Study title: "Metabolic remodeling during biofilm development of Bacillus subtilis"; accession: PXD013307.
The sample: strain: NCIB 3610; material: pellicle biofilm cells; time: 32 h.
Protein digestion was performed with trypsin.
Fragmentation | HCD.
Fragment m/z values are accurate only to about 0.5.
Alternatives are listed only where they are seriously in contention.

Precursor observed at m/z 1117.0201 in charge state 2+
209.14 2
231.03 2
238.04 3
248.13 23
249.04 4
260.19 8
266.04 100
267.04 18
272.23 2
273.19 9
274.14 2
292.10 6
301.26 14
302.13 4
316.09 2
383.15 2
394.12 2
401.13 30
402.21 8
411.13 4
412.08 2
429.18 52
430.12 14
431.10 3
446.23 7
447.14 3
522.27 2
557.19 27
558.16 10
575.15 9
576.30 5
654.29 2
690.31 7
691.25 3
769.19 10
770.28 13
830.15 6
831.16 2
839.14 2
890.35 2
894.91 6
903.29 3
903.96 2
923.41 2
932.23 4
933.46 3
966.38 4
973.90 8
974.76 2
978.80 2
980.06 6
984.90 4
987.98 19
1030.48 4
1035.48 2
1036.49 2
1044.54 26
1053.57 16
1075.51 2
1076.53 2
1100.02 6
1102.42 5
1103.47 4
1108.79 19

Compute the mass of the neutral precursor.
Using (m/z − 1.00728) × 2, the mass is 2232.026 Da.

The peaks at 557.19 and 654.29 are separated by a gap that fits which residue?
The spacing comes out at 97.10. That corresponds to proline (P), residue mass 97.05.

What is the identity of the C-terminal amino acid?
The residue is lysine (K).

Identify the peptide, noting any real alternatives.
1. GAHYKPDYPERNDDEWLK (confidence 0.99)

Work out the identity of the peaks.
y2+ = 260.19; y3+ = 446.23; y4+ = 575.15; y5+ = 690.31; y8+ = 1075.51; b3+ = 266.04; b4+ = 429.18; b5+ = 557.19; b6+ = 654.29; b7+ = 769.19; b8+ = 932.23; b3-H2O+ = 248.13; b4-H2O+ = 411.13; a3+ = 238.04; a4+ = 401.13; precursor-NH3++ = 1108.79; b4+ isotope = 430.12; b5+ isotope = 558.16; y5+ isotope = 691.25; y8+ isotope = 1076.53

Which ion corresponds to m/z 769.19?
The ion observed at m/z 769.19 is b7+. It represents the first 7 residues (GAHYKPD), charge 1+.

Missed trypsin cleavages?
1 missed: after R11.